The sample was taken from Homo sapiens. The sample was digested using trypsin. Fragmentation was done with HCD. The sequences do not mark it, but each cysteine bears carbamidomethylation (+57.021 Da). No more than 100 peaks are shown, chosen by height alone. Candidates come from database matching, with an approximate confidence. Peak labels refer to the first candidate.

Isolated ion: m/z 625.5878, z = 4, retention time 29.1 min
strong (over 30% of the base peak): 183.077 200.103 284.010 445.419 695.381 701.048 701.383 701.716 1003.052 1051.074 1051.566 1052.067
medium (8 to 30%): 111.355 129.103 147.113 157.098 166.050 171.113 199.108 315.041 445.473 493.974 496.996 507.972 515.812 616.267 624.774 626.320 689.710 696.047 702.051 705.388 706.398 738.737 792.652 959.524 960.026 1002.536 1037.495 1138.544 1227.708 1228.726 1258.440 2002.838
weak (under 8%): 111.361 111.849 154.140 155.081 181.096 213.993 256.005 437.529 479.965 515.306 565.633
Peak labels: 147.113 is y1 | 705.388 is y6 | 515.306 is y9^2+ | 1227.708 is y11 | 1002.536 is y19^2+ | 1051.074 is y20^2+ | 701.048 is y20^3+ | 200.103 is b2 | 129.103 is y1-18 | 183.077 is b2-17 | 515.812 is y9^2+ 13C | 701.383 is y20^3+ 13C | 701.716 is y20^3+ 13C2 | 702.051 is y20^3+ 13C3
First choice: AQPTPSSSATQSKPTPVKPNYALK selected as M+1, probable, 90%
Share of listed intensity explained: 38%
Bonds covered: 7 of 23
Protein: WD repeat-containing protein 5 (WDR5, P61964)
Taxon: Homo sapiens
Order taken from the database: A1-Q2, P3-T4, S6-K13, P14-T15, P16-K18, P19-L23